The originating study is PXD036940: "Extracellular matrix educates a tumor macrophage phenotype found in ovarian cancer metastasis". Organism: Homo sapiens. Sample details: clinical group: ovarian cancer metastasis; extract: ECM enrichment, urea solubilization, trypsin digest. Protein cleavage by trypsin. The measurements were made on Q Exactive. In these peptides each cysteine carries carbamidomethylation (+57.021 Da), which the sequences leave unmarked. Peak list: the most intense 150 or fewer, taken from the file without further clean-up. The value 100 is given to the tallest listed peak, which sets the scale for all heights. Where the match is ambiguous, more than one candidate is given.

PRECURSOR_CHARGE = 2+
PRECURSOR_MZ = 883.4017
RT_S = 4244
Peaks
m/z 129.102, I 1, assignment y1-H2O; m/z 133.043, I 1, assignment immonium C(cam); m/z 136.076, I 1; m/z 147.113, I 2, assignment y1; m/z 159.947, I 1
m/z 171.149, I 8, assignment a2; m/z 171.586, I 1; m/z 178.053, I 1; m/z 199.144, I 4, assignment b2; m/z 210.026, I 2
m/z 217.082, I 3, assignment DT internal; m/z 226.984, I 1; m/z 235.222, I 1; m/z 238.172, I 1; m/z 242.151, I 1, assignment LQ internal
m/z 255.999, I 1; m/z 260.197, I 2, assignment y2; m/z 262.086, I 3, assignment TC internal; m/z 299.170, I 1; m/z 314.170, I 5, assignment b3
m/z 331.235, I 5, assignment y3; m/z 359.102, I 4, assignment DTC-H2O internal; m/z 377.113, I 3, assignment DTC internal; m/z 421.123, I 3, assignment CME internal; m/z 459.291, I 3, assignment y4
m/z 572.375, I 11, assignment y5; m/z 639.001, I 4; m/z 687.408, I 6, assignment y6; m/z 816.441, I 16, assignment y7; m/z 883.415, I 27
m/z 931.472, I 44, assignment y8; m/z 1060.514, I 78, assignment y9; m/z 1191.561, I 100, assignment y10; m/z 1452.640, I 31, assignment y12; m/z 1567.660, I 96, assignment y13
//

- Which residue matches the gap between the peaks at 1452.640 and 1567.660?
  A difference of 115.020 is observed; it matches aspartate (D), residue mass 115.027.

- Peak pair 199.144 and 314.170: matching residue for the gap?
  gap=115.026; residue=aspartate (D); residue mass=115.027

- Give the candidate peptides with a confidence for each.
  VVDTCMEDEDLQALK
Confidence: 0.99
Also possible: -

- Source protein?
  Protein transport protein Sec23A (SEC23A, Q15436), residues 134 to 148.

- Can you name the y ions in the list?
  y1, y2, y3, y4, y5, y6, y7, y8, y9, y10, y12 and y13.